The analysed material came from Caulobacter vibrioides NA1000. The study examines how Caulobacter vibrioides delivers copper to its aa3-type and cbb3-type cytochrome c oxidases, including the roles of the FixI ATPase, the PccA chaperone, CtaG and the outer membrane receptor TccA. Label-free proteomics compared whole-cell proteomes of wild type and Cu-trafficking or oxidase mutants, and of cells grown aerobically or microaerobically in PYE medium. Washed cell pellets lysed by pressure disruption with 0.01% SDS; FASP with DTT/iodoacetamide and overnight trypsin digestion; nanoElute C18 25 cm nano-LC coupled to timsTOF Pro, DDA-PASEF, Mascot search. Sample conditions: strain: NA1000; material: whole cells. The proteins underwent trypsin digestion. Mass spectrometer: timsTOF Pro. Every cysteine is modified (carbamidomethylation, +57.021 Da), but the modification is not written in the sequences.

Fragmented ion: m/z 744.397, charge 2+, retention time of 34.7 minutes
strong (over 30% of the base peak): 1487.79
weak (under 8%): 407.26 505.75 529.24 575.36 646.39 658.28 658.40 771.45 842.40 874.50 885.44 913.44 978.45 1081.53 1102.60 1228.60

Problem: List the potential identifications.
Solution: ARGEDEIAAPAFLK
Match confidence: 99%
Lower-ranked matches: -

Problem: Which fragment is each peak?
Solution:
* 505.75 = b10^2+
* 529.24 = b5
* 575.36 = y5
* 646.39 = y6
* 658.28 = b6
* 842.40 = b8
* 885.44 = a9
* 913.44 = b9
* 1081.53 = b11
* 1228.60 = b12
* 1487.79 = p

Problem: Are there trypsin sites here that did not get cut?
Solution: 1, after R2.

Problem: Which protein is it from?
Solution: ATP-dependent transporter SufC (sufC, A0A0H3C8K7), residues 109 to 122.

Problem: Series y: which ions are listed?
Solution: y5 and y6.